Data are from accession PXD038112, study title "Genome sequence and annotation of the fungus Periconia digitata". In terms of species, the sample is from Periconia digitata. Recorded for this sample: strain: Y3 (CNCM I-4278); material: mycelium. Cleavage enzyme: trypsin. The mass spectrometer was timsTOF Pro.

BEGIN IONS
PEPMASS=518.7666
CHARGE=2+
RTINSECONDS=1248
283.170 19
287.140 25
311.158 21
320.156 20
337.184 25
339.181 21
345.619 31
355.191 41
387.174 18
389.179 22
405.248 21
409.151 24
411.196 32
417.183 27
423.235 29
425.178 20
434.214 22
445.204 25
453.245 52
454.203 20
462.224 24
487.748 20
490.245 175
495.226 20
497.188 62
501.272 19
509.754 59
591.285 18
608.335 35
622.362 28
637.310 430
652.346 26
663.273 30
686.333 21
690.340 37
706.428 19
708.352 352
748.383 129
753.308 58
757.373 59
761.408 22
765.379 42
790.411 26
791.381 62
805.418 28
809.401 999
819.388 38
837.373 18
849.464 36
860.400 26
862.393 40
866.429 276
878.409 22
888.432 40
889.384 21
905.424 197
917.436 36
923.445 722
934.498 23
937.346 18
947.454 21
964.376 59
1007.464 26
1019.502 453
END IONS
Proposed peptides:
1) INTAFIDDK (98%)
Calculated mass: 1035.5237 Da
Explained intensity: 58%
Backbone bonds with an ion: 5 of 8
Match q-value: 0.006
Taxon: Periconia digitata
Measured neutral mass: 1035.519 Da
Order taken from the database: I6-K9
Peaks accounted for: 320.16 is internal TAF, 462.22 is y8++, 490.25 is y4, 509.75 is precursor-H2O++, 637.31 is y5, 690.34 is y6-H2O, 708.35 is y6, 757.37 is b7-H2O, 791.38 is y7-H2O, 809.40 is y7, 905.42 is y8-H2O, 923.45 is y8